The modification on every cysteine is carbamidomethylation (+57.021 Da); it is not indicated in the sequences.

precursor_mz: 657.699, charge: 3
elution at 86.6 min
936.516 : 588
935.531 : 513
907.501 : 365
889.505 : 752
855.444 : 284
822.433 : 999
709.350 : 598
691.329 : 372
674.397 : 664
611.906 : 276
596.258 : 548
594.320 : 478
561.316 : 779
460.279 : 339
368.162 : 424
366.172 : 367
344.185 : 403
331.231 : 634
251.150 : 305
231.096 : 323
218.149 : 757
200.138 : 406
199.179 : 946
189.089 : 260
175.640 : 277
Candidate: ILTEHLDLFTNLTEIAK
Est. probability: 0.50
Other contenders: ILTEHLDLFTNLTELAK [0.50]
Mass alone cannot separate the I and L versions.
Observed mass: 1970.075 Da
Peaks accounted for for the leading candidate:
936.516 : 588 n/a
935.531 : 513 b8
907.501 : 365 n/a
889.505 : 752 y8
855.444 : 284 n/a
822.433 : 999 b7
709.350 : 598 n/a
691.329 : 372 n/a
674.397 : 664 y6
611.906 : 276 n/a
596.258 : 548 n/a
594.320 : 478 b5
561.316 : 779 y5
460.279 : 339 y4
368.162 : 424 n/a
366.172 : 367 int(HLD)
344.185 : 403 n/a
331.231 : 634 y3
251.150 : 305 int(HL)
231.096 : 323 int(TE)
218.149 : 757 y2
200.138 : 406 y2-H2O
199.179 : 946 a2
189.089 : 260 n/a
175.640 : 277 n/a

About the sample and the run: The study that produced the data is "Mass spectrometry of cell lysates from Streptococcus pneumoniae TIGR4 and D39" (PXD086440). Species in the dataset: Streptococcus pneumoniae TIGR4 and Streptococcus pneumoniae D39. Filtered lysates separated on Superdex 75 SEC; fractions 4-5 concentrated (10 kDa cutoff), run on 12% SDS-PAGE, Coomassie-stained bands excised and trypsin-digested; LC-MS/MS on Q Exactive HF. Recorded for this sample: strain: D39; genotype: wild type; material: cell lysate; extract: size-exclusion fractions 4-5, >10 kDa, SDS-PAGE band. enzyme=trypsin. Instrument for these spectra: Q Exactive HF.